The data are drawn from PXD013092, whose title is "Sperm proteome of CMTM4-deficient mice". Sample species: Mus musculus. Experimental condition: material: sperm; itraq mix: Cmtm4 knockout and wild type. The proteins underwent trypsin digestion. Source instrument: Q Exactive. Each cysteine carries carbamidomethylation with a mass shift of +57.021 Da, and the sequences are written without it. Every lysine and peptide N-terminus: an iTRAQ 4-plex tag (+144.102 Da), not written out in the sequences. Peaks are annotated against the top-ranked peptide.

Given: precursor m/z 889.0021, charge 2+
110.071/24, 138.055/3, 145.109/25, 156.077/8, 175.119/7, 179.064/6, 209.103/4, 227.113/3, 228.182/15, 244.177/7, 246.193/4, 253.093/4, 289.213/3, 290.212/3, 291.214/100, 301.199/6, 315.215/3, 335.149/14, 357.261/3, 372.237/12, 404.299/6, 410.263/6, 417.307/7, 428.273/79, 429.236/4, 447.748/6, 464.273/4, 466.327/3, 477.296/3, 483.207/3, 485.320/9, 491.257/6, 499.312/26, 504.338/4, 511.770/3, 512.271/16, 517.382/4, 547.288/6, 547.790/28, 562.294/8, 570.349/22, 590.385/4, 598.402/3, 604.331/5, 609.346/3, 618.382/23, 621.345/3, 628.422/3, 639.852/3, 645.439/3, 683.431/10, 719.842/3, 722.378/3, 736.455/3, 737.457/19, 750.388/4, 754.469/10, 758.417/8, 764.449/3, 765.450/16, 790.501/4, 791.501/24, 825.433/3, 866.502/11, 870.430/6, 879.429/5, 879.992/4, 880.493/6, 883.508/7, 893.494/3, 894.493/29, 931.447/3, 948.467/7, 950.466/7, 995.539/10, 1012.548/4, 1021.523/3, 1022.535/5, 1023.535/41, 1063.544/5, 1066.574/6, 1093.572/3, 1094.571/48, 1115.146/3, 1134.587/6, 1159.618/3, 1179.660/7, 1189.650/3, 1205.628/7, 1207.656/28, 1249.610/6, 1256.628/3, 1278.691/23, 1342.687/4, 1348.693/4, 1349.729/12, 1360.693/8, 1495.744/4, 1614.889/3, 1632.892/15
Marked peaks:
m/z 291.214: y1
m/z 428.273: y2
m/z 499.312: y3
m/z 570.349: y4
m/z 683.431: y5
m/z 754.469: y6
m/z 883.508: y7
m/z 1012.548: y8
m/z 1159.618: y9
m/z 1360.693: y11
m/z 417.307: b1
m/z 504.338: b2
m/z 618.382: b3
m/z 765.450: b4
m/z 894.493: b5
m/z 1023.535: b6
m/z 512.271: b6^2
m/z 1094.571: b7
m/z 547.790: b7^2
m/z 1207.656: b8
m/z 604.331: b8^2
m/z 1278.691: b9
m/z 639.852: b9^2
m/z 1349.729: b10
m/z 410.263: y2-18
m/z 1256.628: y10-17
m/z 1342.687: y11-18
m/z 1189.650: b8-18
m/z 590.385: a3
m/z 737.457: a4
m/z 866.502: a5
m/z 995.539: a6
m/z 1066.574: a7
m/z 1179.660: a8
m/z 879.992: p-18^2
m/z 880.493: p-17^2
m/z 209.103: internal AH
m/z 110.071: H immonium
m/z 145.109: tag ion
Sequences that fit:
* KSNFEEALAAHK, 99%
Modified residues: only the fixed ones | Formula: C71[13C]9H129N20[15N]3O22 | Monoisotopic mass: 1775.9896 Da | Bond coverage: 11 of 11 | Taxon: Mus musculus | Neutral mass: 1775.990 Da | Stretches of unproven order: none